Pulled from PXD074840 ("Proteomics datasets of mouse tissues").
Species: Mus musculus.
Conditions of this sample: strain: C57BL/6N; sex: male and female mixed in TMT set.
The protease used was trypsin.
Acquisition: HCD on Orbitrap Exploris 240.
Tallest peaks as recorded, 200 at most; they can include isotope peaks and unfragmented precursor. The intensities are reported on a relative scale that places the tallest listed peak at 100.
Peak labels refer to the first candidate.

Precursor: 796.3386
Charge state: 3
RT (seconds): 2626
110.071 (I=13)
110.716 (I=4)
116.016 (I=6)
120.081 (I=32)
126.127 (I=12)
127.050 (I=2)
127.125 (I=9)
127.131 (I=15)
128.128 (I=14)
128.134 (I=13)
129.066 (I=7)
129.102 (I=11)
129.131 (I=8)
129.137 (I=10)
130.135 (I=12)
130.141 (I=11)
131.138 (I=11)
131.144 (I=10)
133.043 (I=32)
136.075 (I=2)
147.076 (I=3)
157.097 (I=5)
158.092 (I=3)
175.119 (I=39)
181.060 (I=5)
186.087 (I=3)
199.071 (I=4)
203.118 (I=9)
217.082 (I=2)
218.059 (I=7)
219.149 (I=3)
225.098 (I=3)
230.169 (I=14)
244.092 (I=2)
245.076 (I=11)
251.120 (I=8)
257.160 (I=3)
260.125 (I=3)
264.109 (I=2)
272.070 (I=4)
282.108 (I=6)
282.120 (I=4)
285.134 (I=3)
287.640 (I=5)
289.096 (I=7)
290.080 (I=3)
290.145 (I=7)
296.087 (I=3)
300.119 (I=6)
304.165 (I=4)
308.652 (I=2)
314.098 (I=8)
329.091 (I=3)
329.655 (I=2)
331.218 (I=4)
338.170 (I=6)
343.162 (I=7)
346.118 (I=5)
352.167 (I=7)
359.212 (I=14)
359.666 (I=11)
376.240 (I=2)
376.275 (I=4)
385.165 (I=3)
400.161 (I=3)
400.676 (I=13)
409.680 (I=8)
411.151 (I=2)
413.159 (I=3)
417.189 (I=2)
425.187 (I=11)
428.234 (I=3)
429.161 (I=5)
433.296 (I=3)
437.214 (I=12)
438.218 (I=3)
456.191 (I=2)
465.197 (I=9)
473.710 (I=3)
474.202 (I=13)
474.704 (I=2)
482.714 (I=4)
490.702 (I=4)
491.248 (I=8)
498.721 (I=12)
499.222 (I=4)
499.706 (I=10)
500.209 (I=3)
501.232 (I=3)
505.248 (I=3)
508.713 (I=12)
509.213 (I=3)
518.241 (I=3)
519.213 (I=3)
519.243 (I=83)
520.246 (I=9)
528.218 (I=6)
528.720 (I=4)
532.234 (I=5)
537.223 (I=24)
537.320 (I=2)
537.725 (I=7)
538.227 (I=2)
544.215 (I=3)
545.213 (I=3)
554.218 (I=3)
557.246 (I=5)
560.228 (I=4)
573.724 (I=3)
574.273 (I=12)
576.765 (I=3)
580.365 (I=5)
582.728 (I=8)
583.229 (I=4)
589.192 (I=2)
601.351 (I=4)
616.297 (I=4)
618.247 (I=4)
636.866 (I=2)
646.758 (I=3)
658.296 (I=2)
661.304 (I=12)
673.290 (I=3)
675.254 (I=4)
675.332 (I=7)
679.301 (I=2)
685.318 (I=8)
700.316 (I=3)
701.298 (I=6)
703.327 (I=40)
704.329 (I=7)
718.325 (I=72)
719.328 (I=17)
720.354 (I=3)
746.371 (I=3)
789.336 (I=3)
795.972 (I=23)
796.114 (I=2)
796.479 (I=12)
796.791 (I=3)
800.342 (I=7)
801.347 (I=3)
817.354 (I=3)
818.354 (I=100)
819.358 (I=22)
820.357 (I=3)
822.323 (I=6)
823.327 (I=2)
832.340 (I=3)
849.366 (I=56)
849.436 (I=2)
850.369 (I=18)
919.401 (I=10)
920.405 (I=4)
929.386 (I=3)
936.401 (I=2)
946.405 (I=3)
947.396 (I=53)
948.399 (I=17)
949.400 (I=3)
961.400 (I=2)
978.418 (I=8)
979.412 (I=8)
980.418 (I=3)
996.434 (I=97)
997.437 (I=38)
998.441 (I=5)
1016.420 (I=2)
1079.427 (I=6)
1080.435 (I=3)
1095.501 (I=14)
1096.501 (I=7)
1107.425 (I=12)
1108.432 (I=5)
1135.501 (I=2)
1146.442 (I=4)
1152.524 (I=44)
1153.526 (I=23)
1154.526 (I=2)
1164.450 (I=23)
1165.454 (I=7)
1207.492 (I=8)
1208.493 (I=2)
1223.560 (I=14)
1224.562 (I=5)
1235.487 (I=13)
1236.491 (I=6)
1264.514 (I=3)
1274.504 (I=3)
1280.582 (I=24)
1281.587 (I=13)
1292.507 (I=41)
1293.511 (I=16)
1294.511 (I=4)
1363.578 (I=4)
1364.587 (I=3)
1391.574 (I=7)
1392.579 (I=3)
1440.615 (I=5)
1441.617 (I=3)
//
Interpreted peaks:
| m/z | ion |
|---|---|
| 175.119 | y1 |
| 290.145 | y2 |
| 437.214 | y3 |
| 574.273 | y4 |
| 287.640 | y4(2+) |
| 661.304 | y5 |
| 718.325 | y6 |
| 359.666 | y6(2+) |
| 849.366 | y7 |
| 425.187 | y7(2+) |
| 996.434 | y8 |
| 498.721 | y8(2+) |
| 1095.501 | y9 |
| 1152.524 | y10 |
| 576.765 | y10(2+) |
| 1223.560 | y11 |
| 1280.582 | y12 |
| 1440.615 | y13 |
| 359.212 | b1 |
| 519.243 | b2 |
| 616.297 | b3 |
| 703.327 | b4 |
| 818.354 | b5 |
| 947.396 | b6 |
| 1107.425 | b7 |
| 1164.450 | b8 |
| 1235.487 | b9 |
| 1292.507 | b10 |
| 1391.574 | b11 |
| 158.092 | y1-17 |
| 557.246 | y4-17 |
| 700.316 | y6-18 |
| 701.298 | y6-17 |
| 832.340 | y7-17 |
| 978.418 | y8-18 |
| 1135.501 | y10-17 |
| 501.232 | b2-18 |
| 685.318 | b4-18 |
| 800.342 | b5-18 |
| 929.386 | b6-18 |
| 1146.442 | b8-18 |
| 1274.504 | b10-18 |
| 331.218 | a1 |
| 491.248 | a2 |
| 675.332 | a4 |
| 919.401 | a6 |
| 1079.427 | a7 |
| 1207.492 | a9 |
| 1264.514 | a10 |
| 1363.578 | a11 |
| 129.066 | GA internal |
| 129.102 | GV-28 internal |
| 157.097 | GV internal |
| 186.087 | GAG internal |
| 217.082 | DE-28 internal |
| 218.059 | C[Carbamidomethyl]G internal |
| 225.098 | SH internal |
| 245.076 | DE internal |
| 264.109 | GSH-18 internal |
| 272.070 | EC[Carbamidomethyl]-18 internal |
| 282.108 | PSD-18 internal |
| 282.120 | GSH internal |
| 285.134 | HF internal |
| 289.096 | C[Carbamidomethyl]GA internal |
| 290.080 | EC[Carbamidomethyl] internal |
| 300.119 | PSD internal |
| 304.165 | GVF internal |
| 346.118 | C[Carbamidomethyl]GAG internal |
| 400.161 | HFD internal |
| 413.159 | MGSH internal |
| 429.161 | PSDE internal |
| 589.192 | PSDEC[Carbamidomethyl] internal |
| 110.071 | H immonium |
| 120.081 | F immonium |
| 133.043 | C(cam) immonium |
| 230.169 | whole tag |
| 126.127 | reporter ion |
| 127.125 | reporter ion |
| 127.131 | reporter ion |
| 128.128 | reporter ion |
| 128.134 | reporter ion |
| 129.131 | reporter ion |
| 129.137 | reporter ion |
| 130.135 | reporter ion |
| 130.141 | reporter ion |
| 131.138 | reporter ion |
| 131.144 | reporter ion |
| 438.218 | y3+i |
| 499.222 | y8(2+)+i |
| 520.246 | b2+i |
| 704.329 | b4+i |
| 719.328 | y6+i |
| 801.347 | b5-18+i |
| 819.358 | b5+i |
| 820.357 | b5+2i |
| 850.369 | y7+i |
| 920.405 | a6+i |
| 948.399 | b6+i |
| 949.400 | b6+2i |
| 997.437 | y8+i |
| 998.441 | y8+2i |
| 1080.435 | a7+i |
| 1096.501 | y9+i |
| 1108.432 | b7+i |
| 1153.526 | y10+i |
| 1154.526 | y10+2i |
| 1165.454 | b8+i |
| 1208.493 | a9+i |
| 1224.562 | y11+i |
| 1236.491 | b9+i |
| 1281.587 | y12+i |
| 1293.511 | b10+i |
| 1294.511 | b10+2i |
| 1364.587 | a11+i |
| 1392.579 | b11+i |
| 1441.617 | y13+i |
Ranked matches:
* [TMT6plex]-EC[Carbamidomethyl]PSDEC[Carbamidomethyl]GAGVFMGSHFDR, secure, 99%
Intensity explained: 79%
Cleavages seen: 18 of 18
Species: Mus musculus
Neutral mass: 2385.994 Da